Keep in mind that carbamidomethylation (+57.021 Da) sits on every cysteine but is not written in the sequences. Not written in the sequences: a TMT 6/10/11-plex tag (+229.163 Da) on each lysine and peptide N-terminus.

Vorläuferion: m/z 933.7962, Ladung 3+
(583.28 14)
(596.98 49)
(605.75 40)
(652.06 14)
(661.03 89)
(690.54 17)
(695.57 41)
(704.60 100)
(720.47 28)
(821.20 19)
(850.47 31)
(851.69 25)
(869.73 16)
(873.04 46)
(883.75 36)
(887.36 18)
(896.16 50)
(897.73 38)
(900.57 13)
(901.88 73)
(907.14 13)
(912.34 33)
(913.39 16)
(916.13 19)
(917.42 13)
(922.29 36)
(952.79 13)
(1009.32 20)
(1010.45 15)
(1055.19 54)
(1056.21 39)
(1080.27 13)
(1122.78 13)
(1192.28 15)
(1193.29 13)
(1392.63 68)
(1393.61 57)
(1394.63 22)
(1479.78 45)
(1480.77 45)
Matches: {"GSQFAYGDHQSPNTAITQMTFLR": "90%"}
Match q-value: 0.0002 | Protein match: Collagen alpha-2(V) chain (COL5A2, P05997) | Protein positions: 1369-1391 | Taxon: Homo sapiens | Precursor neutral mass: 2798.367 Da | Order not shown by the fragments: G1-A5, Y6-D8, P12-T14, T17-R23
Peak labels: 704.60 (b11++) | 661.03 (b10++) | 1392.63 (y12) | 1393.61 (y12 13C) | 1055.19 (b8) | 896.16 (b15++ or y7) | 596.98 (b9++) | 873.04 (y15++) | 1480.77 (y13 13C) | 1479.78 (y13) | 1056.21 (b8 13C) | 720.47 (b5) | 1009.32 (y8) | 887.36 (b15-NH3++ or b15-H2O++) | 1192.28 (b9) | 1010.45 (y8 13C) | 1080.27 (y9) | 952.79 (b16++) | 1193.29 (b9 13C)

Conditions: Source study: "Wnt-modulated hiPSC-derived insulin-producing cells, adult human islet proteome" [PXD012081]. Taxonomy: Homo sapiens. The sample: run type: fraction series; material: hiPSC-derived pancreatic endocrine cells and adult pancreatic islets (mixed in TMT pool); extract: basic pH reversed-phase peptide fraction. The protease used was trypsin. Precursors were fragmented using CID; instrument: Orbitrap Fusion. Low-resolution MS/MS; allow 0.5 m/z on fragment masses.